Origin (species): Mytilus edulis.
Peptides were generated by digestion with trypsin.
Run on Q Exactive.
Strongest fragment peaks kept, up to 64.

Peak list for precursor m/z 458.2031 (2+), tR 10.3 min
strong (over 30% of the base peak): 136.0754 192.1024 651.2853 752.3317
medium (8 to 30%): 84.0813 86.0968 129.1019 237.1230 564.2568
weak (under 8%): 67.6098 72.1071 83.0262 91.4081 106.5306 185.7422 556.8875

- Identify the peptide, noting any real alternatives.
  YTSTC[+57.0215]QR (95%)

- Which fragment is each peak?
  y4 at 564.2568 | y5 at 651.2853 | y6 at 752.3317 | a2 at 237.1230 | imm. Y at 136.0754